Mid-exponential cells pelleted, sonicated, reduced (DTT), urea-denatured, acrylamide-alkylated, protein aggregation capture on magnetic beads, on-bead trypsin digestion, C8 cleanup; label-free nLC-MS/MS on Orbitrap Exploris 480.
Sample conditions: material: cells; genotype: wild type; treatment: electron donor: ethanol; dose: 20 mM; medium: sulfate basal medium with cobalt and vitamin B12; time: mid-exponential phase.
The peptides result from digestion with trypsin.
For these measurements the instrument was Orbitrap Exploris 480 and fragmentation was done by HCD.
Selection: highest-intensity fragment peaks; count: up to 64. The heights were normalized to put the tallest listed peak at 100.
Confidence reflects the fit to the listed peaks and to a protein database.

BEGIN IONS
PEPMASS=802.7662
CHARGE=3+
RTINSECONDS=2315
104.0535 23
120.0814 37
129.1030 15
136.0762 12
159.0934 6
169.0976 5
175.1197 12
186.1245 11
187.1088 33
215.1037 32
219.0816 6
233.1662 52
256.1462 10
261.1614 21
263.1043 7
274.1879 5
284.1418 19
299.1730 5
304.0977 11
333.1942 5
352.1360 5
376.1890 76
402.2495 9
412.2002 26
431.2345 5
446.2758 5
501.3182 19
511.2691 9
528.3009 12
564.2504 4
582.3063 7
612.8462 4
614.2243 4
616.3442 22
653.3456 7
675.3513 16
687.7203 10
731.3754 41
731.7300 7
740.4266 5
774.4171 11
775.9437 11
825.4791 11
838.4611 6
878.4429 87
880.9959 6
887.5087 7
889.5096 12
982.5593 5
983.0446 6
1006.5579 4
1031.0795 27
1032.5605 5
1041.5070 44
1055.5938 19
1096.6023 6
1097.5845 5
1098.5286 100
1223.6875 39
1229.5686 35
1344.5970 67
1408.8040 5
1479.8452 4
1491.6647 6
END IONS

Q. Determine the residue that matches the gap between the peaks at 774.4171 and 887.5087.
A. A residue mass of 113.0841, that of leucine or isoleucine (L/I), matches the observed gap of 113.0916.

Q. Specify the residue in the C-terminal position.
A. K, that is, lysine.

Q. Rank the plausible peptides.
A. DVMPWQVAAGKPAPALVGGDLWK - confident, 99%

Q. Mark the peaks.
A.
mz,ion
333.19,y2
446.28,y3
675.35,y6
774.42,y7
887.51,y8
1055.59,y10
528.30,y10++
1223.69,y12
1408.80,y14
1479.85,y15
740.43,y15++
775.94,y16++
825.48,y17++
889.51,y18++
982.56,y19++
1031.08,y20++
687.72,y20+++
1096.60,y21++
215.10,b2
129.10,y1-H2O
881.00,y18-NH3++
187.11,a2
299.17,internal QVA
412.20,internal PWQ
511.27,internal PWQV
582.31,internal PWQVA
653.35,internal PWQVAA
104.05,Imm-M
159.09,Imm-W